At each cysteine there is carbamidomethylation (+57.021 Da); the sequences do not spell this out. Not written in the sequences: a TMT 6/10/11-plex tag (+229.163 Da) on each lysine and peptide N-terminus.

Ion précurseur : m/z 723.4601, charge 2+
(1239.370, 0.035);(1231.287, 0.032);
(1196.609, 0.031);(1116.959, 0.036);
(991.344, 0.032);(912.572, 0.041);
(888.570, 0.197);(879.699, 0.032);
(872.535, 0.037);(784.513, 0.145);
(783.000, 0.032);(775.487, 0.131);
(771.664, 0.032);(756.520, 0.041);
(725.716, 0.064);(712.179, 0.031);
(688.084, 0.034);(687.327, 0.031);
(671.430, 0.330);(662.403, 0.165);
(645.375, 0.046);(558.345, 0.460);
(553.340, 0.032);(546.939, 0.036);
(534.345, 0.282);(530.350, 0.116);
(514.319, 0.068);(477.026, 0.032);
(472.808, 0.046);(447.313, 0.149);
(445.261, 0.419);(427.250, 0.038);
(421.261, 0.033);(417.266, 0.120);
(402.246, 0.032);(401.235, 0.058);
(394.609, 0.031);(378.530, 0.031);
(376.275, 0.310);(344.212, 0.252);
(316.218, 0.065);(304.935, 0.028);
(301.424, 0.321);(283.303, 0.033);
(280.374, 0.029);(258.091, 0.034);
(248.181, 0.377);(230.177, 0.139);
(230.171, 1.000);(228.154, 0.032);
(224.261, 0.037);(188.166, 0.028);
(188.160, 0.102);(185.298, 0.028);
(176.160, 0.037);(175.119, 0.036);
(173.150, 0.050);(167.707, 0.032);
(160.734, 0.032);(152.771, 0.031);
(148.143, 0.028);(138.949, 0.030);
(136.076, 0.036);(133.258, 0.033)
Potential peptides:
- NTILLQSAK	99%
Formula: C59[13C]8H118N14[15N]2O18
Theoretical neutral mass: 1444.9019 Da
Precursor error: +2.6 ppm
Matched intensity: 64%
Bond coverage: 8 of 8
Source protein: Heparan-sulfate 6-O-sulfotransferase 3 (Hs6st3, Q9QYK4)
Protein positions: 333-341
Precursor neutral mass: 1444.906 Da
Residues whose order the peaks leave open: none
Interpreted peaks: {"230.17": "whole tag", "316.22": "a1", "344.21": "b1", "376.28": "y1", "417.27": "a2", "427.25": "b2-H2O", "445.26": "b2", "447.31": "y2", "530.35": "a3", "534.35": "y3", "558.35": "b3", "645.38": "y4-NH3", "662.40": "y4", "671.43": "b4", "756.52": "a5", "775.49": "y5", "784.51": "b5", "888.57": "y6", "912.57": "b6"}

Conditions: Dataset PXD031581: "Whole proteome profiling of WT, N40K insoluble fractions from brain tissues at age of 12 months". Species: Mus musculus. Conditions of this sample: run type: fraction series; material: hippocampus; time: 12 months of age; extract: RIPA-insoluble fraction (8 M urea, 2% SDS); tmt mix: wild type and N40K transgenic; fraction: 25. The sample was digested using trypsin. Acquisition details: instrument Q Exactive HF, fragmentation HCD.